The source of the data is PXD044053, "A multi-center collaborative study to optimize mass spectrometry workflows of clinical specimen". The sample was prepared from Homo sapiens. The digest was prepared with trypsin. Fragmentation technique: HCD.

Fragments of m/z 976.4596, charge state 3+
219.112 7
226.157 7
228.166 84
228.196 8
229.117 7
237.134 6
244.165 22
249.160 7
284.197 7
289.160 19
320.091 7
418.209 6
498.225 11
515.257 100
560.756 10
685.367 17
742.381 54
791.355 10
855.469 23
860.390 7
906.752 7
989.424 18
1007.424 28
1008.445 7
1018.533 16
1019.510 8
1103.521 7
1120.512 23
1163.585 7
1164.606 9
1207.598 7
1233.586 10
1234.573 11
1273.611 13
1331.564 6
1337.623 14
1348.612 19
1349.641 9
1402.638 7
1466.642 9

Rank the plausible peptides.
1. TPFTASGESEILDLEGDM(ox)YLGGLPENR [0.99]

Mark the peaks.
LD internal	229.117
y2	289.160
GDM(ox) internal	320.091
y3	418.209
y4-NH3	498.225
y4	515.257
y6	685.367
y7	742.381
b8	791.355
y8	855.469
b9-H2O	860.390
b10-H2O	989.424
b10	1007.424
y9	1018.533
b11	1120.512
b12	1233.586
y12-CH4SO	1273.611
y12	1337.623
b13	1348.612
y13	1466.642

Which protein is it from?
Neurexin-3 (NRXN3, Q9Y4C0), residues 563 to 589.

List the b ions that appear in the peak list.
b8, b10, b11, b12 and b13.

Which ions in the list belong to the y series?
y2, y3, y4, y6, y7, y8, y9, y12 and y13.

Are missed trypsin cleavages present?
No site was missed.